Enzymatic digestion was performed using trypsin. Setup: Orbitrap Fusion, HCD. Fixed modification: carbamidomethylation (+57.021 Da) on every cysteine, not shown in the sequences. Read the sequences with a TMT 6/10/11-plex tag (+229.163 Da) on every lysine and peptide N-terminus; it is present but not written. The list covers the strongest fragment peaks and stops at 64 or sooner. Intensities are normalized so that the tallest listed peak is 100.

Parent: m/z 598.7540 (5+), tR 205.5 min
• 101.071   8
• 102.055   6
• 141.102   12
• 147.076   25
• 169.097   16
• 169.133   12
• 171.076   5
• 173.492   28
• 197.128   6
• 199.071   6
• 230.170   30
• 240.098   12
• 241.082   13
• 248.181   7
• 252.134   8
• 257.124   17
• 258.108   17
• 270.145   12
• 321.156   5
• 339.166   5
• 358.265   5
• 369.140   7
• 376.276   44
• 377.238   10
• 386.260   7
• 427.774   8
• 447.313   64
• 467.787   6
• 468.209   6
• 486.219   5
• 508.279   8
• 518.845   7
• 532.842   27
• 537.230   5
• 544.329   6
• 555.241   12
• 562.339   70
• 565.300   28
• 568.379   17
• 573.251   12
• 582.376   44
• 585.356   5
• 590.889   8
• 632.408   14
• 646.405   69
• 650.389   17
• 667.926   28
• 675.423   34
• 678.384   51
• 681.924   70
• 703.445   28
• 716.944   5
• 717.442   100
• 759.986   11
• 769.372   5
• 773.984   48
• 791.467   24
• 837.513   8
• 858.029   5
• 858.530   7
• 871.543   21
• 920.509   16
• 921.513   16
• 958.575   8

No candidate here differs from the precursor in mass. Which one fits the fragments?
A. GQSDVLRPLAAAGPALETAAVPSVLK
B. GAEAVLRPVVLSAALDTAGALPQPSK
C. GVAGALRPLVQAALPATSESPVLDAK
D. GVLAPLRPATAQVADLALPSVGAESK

Candidate C, GVAGALRPLVQAALPATSESPVLDAK. Matches (b and y ions) = 2 for A, 2 for B, 16 for C and 2 for D.

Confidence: 0.99
Ion assignments: {"y1": 376.276, "y2": 447.313, "y3": 562.339, "y4": 675.423, "y6": 871.543, "y7": 958.575, "b2": 386.260, "b5": 585.356, "b7++": 427.774, "b9++": 532.842, "b10++": 582.376, "b11++": 646.405, "b12++": 681.924, "b13++": 717.442, "b14++": 773.984, "b16++": 858.029, "y3-H2O": 544.329, "b7-NH3": 837.513, "b8-NH3++": 467.787, "a2": 358.265, "int(PA-CO)": 141.102, "int(PA)": 169.097, "int(PV-CO)": 169.133, "int(PV)": 197.128, "int(PAT-H2O)": 252.134, "int(PAT)": 270.145, "int(PATSE)": 486.219, "int(PATSES)": 573.251, "imm. Q": 101.071, "imm. E": 102.055, "tag ion": 230.170, "b16++ isotope": 858.530}
Probable second peptide in the scan: FMGLLEQQ, 2+, precursor 597.82. Ions: y1 147.076, b2 508.279, b3 565.300, b4 678.384, b5 791.467, b6 920.509